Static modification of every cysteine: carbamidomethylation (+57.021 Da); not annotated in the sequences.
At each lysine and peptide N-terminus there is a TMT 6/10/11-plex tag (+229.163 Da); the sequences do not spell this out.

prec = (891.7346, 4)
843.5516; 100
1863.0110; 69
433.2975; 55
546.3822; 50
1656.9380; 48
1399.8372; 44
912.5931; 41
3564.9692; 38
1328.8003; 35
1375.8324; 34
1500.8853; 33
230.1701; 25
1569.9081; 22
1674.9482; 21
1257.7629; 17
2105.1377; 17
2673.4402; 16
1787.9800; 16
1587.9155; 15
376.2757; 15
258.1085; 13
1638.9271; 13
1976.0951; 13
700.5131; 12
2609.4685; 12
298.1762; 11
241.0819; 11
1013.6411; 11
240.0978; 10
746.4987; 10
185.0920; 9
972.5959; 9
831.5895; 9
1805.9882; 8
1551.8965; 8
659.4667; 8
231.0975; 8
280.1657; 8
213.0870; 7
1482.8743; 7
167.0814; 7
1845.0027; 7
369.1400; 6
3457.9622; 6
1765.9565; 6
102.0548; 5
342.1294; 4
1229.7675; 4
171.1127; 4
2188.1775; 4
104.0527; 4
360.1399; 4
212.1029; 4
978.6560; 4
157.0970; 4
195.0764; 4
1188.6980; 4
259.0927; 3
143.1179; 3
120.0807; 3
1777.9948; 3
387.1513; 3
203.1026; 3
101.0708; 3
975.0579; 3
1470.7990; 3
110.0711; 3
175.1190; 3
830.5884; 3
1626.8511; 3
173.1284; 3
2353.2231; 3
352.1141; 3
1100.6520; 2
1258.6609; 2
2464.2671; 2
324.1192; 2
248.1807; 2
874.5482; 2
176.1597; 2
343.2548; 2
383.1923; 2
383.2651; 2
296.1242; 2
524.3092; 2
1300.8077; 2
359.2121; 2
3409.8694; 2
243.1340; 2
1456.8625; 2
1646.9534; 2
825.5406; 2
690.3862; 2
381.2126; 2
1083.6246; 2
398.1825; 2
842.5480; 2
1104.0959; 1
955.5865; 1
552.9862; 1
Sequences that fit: {"LKPN[Deamidated]TPFAATSSMGLETEEQEPSIIGK": "almost certain"}
PTMs: deamidation on N4
Formula: C149[13C]12H262N33[15N]3O51S
Calculated monoisotopic mass: 3562.9049 Da
Share of listed intensity explained: 80%
Backbone bonds with an ion: 22 of 26
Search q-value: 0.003
Species: Homo sapiens
What each peak is: [(376.2757, "y1"), (433.2975, "y2"), (546.3822, "y3"), (659.4667, "y4"), (746.4987, "y5"), (843.5516, "y6"), (972.5959, "y7"), (1100.6520, "y8"), (343.2548, "b1"), (700.5131, "b2"), (912.5931, "b4"), (1013.6411, "b5"), (1257.7629, "b7"), (1328.8003, "b8"), (1399.8372, "b9"), (1500.8853, "b10"), (1587.9155, "b11"), (1674.9482, "b12"), (1805.9882, "b13"), (1863.0110, "b14"), (1976.0951, "b15"), (2105.1377, "b16"), (2464.2671, "b19"), (825.5406, "y6-18"), (1083.6246, "y8-17"), (1482.8743, "b10-18"), (1569.9081, "b11-18"), (1656.9380, "b12-18"), (1787.9800, "b13-18"), (1845.0027, "b14-18"), (2188.1775, "b17-18"), (1229.7675, "a7"), (1300.8077, "a8"), (1646.9534, "a12"), (1777.9948, "a13"), (143.1179, "GL-28 internal"), (157.0970, "PS-28 internal"), (167.0814, "PS-18 internal"), (171.1127, "GL internal"), (185.0920, "PS internal"), (203.1026, "ET-28 internal"), (213.0870, "PN[Deamidated] internal"), (231.0975, "ET internal"), (240.0978, "EQ-18 internal"), (241.0819, "EE-18 internal"), (243.1340, "LE internal"), (258.1085, "EQ internal"), (259.0927, "EE internal"), (280.1657, "PSI-18 internal"), (298.1762, "PSI internal"), (342.1294, "ETE-18 internal"), (360.1399, "ETE internal"), (369.1400, "EEQ-18 internal"), (387.1513, "EEQ internal"), (101.0708, "imm. Q"), (102.0548, "imm. E"), (104.0527, "imm. M"), (120.0807, "imm. F"), (230.1701, "tag ion")]

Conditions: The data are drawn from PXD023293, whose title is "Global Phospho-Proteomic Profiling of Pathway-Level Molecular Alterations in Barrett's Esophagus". Sample organism: Homo sapiens. Conditions of this sample: material: esophageal biopsy; multiplexed: Barrett's esophagus, paired adjacent normal and non-Barrett's control biopsies. The peptides come from proteins digested with trypsin. The instrument used was Q Exactive HF-X. Fragment peaks have been charge-reduced to 1+ wherever their charge could be determined.